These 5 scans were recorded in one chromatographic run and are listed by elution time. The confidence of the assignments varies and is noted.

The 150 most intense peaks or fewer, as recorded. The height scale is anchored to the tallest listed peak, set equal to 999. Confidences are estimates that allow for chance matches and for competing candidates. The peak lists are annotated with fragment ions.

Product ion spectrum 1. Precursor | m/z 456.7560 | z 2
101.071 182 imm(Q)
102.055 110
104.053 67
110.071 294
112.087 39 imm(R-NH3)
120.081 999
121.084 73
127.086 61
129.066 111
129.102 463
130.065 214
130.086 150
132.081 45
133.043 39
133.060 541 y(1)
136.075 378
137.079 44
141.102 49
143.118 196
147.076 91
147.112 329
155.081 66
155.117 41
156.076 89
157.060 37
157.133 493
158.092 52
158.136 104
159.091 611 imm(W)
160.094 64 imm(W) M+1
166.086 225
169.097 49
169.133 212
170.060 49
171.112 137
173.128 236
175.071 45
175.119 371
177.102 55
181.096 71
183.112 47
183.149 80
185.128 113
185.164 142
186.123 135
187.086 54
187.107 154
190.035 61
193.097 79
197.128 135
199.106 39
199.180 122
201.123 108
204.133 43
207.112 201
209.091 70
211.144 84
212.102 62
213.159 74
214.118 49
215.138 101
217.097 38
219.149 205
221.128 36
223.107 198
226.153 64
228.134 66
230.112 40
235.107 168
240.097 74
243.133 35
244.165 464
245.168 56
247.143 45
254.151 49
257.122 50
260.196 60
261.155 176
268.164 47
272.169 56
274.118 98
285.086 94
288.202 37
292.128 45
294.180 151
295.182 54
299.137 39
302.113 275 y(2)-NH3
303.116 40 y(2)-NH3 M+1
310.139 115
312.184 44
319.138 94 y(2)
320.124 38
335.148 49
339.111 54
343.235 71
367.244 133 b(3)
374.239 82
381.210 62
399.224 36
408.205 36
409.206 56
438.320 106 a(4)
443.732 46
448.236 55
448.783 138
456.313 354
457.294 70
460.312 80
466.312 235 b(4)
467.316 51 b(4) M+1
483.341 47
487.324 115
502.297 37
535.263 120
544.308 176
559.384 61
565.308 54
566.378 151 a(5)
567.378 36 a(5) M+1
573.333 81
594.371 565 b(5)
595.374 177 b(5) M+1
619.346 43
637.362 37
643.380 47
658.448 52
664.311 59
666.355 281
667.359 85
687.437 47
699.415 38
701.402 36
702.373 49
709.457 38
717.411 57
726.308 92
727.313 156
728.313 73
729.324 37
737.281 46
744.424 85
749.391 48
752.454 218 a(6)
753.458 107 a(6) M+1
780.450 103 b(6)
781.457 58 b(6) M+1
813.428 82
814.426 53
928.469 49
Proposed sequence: RPIVQWN [85%] / none of these [15%]
Intensity explained: 21% | Stretches of unproven order: R1-I3

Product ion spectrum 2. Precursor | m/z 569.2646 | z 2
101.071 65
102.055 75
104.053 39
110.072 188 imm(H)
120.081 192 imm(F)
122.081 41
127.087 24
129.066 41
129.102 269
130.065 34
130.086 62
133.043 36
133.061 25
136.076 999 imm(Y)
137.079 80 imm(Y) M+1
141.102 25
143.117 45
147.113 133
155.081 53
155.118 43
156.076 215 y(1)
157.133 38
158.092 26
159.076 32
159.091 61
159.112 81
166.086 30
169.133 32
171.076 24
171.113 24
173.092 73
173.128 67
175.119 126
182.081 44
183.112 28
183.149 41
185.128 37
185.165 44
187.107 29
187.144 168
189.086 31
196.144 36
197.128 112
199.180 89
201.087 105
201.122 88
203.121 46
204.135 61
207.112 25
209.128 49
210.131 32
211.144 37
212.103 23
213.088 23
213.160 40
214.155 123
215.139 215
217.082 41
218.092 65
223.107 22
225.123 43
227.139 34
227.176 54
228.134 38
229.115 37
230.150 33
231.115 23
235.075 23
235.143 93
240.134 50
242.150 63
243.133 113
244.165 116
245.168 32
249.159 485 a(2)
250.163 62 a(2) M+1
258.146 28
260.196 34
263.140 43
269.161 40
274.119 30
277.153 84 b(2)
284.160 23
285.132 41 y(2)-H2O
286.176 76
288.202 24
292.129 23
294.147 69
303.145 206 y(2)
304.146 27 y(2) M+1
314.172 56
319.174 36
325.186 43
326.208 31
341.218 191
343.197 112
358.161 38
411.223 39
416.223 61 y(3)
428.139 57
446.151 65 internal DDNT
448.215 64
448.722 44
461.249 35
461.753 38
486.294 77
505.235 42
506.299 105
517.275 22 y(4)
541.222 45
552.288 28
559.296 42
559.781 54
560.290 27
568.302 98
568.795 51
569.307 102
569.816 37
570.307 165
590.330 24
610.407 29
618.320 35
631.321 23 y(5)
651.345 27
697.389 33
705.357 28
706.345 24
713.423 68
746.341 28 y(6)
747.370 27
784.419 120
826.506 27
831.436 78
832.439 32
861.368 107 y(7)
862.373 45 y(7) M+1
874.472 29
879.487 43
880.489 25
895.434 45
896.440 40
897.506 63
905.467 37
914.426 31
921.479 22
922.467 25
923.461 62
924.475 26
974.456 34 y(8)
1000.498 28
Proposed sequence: YLDDNTIFH [55%] / none of these [45%]

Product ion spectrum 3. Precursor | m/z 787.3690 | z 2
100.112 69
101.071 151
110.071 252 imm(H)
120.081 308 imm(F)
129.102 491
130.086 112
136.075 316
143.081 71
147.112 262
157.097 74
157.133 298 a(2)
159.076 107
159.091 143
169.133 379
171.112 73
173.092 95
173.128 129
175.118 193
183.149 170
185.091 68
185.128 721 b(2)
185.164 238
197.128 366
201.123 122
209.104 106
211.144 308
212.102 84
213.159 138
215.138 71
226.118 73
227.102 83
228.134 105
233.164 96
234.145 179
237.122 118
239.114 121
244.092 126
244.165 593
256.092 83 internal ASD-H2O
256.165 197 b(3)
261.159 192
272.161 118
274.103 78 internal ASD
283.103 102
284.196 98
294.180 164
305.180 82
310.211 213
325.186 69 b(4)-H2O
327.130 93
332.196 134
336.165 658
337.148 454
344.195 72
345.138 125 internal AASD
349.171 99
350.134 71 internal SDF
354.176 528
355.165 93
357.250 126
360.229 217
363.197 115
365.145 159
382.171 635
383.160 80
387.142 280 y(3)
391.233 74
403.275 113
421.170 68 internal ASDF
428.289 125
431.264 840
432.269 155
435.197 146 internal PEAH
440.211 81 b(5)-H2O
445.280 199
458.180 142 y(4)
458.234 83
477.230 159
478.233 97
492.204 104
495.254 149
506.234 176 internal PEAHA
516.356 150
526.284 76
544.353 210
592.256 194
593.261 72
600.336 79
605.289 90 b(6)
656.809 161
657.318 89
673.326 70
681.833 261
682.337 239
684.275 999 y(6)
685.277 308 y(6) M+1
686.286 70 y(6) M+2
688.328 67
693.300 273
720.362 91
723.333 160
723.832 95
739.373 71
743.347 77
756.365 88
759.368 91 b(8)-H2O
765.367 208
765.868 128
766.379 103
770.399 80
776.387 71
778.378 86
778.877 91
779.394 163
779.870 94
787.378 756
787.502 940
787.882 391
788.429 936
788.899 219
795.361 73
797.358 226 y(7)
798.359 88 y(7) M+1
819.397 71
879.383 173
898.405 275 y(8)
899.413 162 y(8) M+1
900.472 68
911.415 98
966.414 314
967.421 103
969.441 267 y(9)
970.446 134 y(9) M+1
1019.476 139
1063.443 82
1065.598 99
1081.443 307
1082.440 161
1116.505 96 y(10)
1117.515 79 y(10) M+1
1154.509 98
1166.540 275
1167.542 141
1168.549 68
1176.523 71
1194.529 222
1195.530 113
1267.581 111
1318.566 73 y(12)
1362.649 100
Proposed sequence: LAASDFATLPEAHAC(cam) [99%]
Intensity explained: 22% | Stretches of unproven order: L1-A2, S4-D5, P10-E11, H13-C15

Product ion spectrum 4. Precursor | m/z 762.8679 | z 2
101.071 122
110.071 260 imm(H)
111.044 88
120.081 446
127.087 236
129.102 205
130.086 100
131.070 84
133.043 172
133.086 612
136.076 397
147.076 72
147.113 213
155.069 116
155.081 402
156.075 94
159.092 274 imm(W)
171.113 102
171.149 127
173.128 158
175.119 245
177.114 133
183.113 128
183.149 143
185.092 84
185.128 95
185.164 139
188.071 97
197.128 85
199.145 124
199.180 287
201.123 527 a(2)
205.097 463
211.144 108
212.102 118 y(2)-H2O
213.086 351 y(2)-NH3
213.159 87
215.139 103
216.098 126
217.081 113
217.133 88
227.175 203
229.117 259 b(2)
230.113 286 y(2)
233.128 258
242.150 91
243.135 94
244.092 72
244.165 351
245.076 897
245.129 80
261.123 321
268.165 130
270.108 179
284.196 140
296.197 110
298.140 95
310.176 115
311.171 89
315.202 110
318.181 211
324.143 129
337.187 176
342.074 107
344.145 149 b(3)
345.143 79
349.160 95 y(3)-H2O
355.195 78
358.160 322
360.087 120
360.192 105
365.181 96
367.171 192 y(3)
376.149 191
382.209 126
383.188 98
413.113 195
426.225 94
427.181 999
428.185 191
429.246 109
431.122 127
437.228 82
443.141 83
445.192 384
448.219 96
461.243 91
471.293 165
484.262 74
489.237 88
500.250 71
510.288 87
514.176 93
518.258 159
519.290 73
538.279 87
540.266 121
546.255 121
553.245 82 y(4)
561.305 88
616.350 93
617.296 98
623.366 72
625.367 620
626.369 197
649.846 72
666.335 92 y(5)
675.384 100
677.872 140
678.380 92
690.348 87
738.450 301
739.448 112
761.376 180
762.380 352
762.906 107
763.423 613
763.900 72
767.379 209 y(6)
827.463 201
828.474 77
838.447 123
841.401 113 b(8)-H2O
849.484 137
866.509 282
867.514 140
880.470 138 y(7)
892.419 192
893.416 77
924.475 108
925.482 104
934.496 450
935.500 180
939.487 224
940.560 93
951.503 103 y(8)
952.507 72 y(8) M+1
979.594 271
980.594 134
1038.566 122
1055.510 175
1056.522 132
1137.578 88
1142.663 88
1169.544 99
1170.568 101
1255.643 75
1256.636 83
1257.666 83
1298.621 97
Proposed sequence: IDDETALTLWHPN [95%]
Intensity explained: 13% | Taxon: Arabidopsis thaliana | Stretches of unproven order: I1-D2, E4-T5, P12-N13

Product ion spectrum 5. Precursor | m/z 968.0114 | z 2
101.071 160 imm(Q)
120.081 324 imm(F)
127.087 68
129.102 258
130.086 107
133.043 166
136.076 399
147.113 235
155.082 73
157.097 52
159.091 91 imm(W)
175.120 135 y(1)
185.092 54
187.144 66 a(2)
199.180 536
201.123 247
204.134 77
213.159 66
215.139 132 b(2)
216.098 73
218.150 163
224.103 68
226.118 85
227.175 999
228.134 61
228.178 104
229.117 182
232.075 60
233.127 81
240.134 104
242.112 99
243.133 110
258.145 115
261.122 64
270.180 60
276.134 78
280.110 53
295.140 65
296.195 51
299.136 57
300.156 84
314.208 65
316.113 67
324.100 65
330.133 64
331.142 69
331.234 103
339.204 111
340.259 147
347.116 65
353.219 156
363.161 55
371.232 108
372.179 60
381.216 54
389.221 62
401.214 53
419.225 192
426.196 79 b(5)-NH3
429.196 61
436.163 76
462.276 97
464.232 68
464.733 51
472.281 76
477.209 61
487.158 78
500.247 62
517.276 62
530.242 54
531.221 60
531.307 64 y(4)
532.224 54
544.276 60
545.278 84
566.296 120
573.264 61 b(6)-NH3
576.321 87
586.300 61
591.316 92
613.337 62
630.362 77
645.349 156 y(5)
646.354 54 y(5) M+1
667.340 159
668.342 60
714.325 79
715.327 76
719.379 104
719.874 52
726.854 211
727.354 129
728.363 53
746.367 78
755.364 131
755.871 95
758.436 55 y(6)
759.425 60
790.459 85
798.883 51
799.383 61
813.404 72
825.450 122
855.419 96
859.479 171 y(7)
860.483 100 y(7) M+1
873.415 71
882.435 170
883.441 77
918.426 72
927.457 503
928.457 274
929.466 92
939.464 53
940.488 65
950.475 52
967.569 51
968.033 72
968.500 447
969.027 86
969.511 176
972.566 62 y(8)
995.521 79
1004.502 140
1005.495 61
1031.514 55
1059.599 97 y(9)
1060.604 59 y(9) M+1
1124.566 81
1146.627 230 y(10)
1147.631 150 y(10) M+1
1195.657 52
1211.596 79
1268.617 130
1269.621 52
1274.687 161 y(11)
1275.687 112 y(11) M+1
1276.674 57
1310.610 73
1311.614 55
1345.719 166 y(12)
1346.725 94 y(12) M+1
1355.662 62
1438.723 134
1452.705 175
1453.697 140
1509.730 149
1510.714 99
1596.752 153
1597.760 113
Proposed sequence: ITGGNFAQSSITINGWLR [99%]
Intensity explained: 16% | Stretches of unproven order: I1-T2, G3-F6, G15-L17

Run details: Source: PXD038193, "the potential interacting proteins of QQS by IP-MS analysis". Organism(s): Arabidopsis thaliana. Anthers at flower stages 12-15 were collected; proteins were immunoprecipitated via the FLAG or GFP tag and analysed by LC-MS/MS on an LTQ instrument. Experimental condition: material: anthers; time: flower stage 12-15; genotype: QQS overexpression (35S:QQS-Flag); extract: anti-FLAG immunoprecipitation. Proteins were proteolysed with trypsin. Note that the data were acquired on LTQ with HCD fragmentation.